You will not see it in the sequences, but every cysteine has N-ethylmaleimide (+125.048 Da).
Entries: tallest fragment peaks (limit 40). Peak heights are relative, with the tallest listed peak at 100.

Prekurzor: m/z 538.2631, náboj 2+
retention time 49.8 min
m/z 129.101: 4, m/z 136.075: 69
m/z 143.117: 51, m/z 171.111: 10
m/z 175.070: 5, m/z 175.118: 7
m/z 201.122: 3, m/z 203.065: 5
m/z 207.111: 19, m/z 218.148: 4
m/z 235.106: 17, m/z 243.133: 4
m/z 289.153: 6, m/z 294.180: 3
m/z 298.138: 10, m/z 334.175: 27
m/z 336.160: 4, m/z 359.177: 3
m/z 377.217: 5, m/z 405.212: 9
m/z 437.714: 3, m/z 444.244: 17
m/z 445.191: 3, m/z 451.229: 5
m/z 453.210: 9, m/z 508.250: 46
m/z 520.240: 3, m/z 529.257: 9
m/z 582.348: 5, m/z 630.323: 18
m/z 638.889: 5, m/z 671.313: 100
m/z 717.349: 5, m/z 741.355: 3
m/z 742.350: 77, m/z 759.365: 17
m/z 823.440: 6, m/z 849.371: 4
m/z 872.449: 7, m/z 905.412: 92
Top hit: GIYAYGFER 99%
Modified residues: none; Monoisotopic mass: 1074.5134 Da; Bond coverage: 6 of 8; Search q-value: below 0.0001; Measured neutral mass: 1074.512 Da; Stretches of unproven order: G1-I2, F7-E8
Marked peaks: 175.118 = y1; 451.229 = y3; 508.250 = y4; 671.313 = y5; 336.160 = y5 2+; 742.350 = y6; 905.412 = y7; 453.210 = y7 2+; 171.111 = b2; 334.175 = b3; 405.212 = b4; 143.117 = a2; 377.217 = a4; 529.257 = prec-H2O 2+; 207.111 = internal YA-CO; 235.106 = internal YA; 136.075 = Imm-Y

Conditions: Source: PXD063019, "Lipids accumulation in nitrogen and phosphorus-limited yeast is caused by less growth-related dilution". The study's record names Yarrowia lipolytica and Rhodotorula toruloides. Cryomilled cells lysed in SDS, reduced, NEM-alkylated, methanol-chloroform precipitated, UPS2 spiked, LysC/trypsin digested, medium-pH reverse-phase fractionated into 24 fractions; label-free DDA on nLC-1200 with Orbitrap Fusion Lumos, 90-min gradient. Conditions of this sample: strain: IFO0880; material: cells; method: label-free data-dependent acquisition, Orbitrap Fusion Lumos. The proteins had been digested by trypsin. Ions fragmented via HCD.